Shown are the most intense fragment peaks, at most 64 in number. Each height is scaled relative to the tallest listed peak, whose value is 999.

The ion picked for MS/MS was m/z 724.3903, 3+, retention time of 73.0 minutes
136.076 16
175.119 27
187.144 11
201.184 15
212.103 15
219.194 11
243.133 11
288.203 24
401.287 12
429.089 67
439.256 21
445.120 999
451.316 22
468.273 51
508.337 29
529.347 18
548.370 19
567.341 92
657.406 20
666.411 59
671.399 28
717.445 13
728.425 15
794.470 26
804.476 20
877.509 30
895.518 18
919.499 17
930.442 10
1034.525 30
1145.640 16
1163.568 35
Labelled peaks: 175.119 [y1 +R], 288.203 [y2 +L], 401.287 [y3 +I], 529.347 [y4 +Q], 657.406 [y5 +Q], 804.476 [y6 +F], 919.499 [y7 +D], 1034.525 [y8 +D], 1163.568 [y9 +E], 468.273 [b1 +[+304.2054]-Y], 567.341 [b2 +V], 666.411 [b3 +V], 794.470 [b4 +Q], 895.518 [b5 +T], 877.509 [b5-H2O], 136.076 [immonium Y]
Top candidate: [+304.2054]-YVVQTLEDDFQQILR
Confidence in the match: secure
Could also be: none in contention
Formula: C91[13C]7H155N24[15N]O30
Monoisotopic mass: 2170.1577 Da
Matched intensity: 28%
Cleavages seen: 14 of 14

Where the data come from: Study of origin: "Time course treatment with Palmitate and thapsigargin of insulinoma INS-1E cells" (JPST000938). Biological source: Rattus rattus. The proteins were cleaved with trypsin. The measurements used LTQ Orbitrap Velos as the mass spectrometer and HCD for fragmentation.